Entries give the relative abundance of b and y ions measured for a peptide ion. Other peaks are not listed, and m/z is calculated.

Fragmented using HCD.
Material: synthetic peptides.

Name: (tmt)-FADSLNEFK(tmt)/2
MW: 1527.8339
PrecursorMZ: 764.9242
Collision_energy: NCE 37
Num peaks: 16
376.276 41 y1
377.239 39 b1
448.276 21 b2
523.344 47 y2
563.303 100 b3
650.335 31 b4
652.387 18 y3
763.419 20 b5
766.430 32 y4
877.462 26 b6
879.514 13 y5
966.546 58 y6
1006.504 39 b7
1081.573 19 y7
1152.610 26 y8
1153.573 21 b8

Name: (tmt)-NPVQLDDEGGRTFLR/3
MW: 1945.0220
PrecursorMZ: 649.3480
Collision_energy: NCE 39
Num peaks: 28
175.119 63 y1
288.203 6 y2
344.213 100 b1
346.714 1 y5^2+
375.224 1 y6^2+
403.735 40 y7^2+
435.271 8 y3
441.266 12 b2
468.257 85 y8^2+
525.770 47 y9^2+
536.319 14 y4
540.334 38 b3
583.283 2 y10^2+
639.826 3 y11^2+
668.393 24 b4
703.855 3 y12^2+
705.862 2 b11^2+
753.389 2 y13^2+
756.386 1 b12^2+
781.477 4 b5
801.915 29 y14^2+
806.463 2 y7
829.920 4 b13^2+
886.462 6 b14^2+
935.506 4 y8
1011.531 10 b7
1050.533 3 y9
1140.573 2 b8

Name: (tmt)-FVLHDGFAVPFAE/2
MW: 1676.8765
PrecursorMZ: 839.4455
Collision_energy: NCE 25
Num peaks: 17
219.098 2 y2
366.166 3 y3
449.753 3 b6^2+
463.219 100 y4
523.287 7 b7^2+
558.806 44 b8^2+
562.287 7 y5
589.391 3 b3
608.340 50 b9^2+
656.866 3 b10^2+
726.450 2 b4
730.400 11 b11^2+
765.919 9 b12^2+
841.477 7 b5
1045.567 4 b7
1116.604 14 b8
1215.672 68 b9

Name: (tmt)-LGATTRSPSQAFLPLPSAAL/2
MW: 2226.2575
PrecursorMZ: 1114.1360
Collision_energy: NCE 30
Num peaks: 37
203.139 1 y2
274.176 2 y3
343.254 8 b1
361.208 2 y4
400.276 3 b2
458.261 66 y5
471.313 3 b3
571.345 2 y6
572.361 2 b4
614.846 1 b10^2+
650.365 8 b11^2+
668.398 36 y7
673.408 1 b5
723.899 29 b12^2+
780.441 81 b13^2+
781.482 9 y8
828.459 2 y16^2+
828.967 26 b14^2+
885.509 100 b15^2+
916.541 4 b7
928.550 1 y9
934.036 4 b16^2+
977.552 24 b17^2+
999.587 4 y10
1013.070 36 b18^2+
1048.589 43 b19^2+
1100.626 1 b9
1228.685 4 b10
1299.722 7 b11
1311.731 1 y13
1446.790 12 b12
1554.864 1 y15
1559.874 49 b13
1655.911 1 y16
1756.959 1 y17
1770.011 25 b15
1885.018 3 y19

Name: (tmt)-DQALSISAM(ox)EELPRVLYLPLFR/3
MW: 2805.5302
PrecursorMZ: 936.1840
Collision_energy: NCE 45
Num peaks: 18
175.119 100 y1
322.187 12 y2
345.197 84 b1
473.256 71 b2
532.324 46 y4
544.293 100 b3
637.393 16 y10^2+
645.408 16 y5
657.377 71 b4
693.935 14 y11^2+
744.409 80 b5
758.456 12 y12^2+
808.472 21 y6
857.493 19 b6
921.556 38 y7
944.525 23 b7
1015.562 8 b8
1020.624 21 y8

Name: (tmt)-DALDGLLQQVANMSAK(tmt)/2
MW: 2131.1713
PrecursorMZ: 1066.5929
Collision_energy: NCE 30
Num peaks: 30
345.197 21 b1
376.276 28 y1
416.234 13 b2
447.313 15 y2
529.318 20 b3
534.345 22 y3
644.345 100 b4
665.385 13 y4
701.367 10 b5
779.428 19 y5
814.451 31 b6
850.465 36 y6
927.535 28 b7
949.534 20 y7
1055.593 22 b8
1077.592 20 y8
1183.652 17 b9
1205.651 21 y9
1282.720 13 b10
1318.735 14 y10
1353.758 6 b11
1431.819 2 y11
1467.800 4 b12
1488.841 35 y12
1598.841 3 b13
1603.868 5 y13
1685.873 2 b14
1716.952 2 y14
1756.910 1 b15
1787.989 4 y15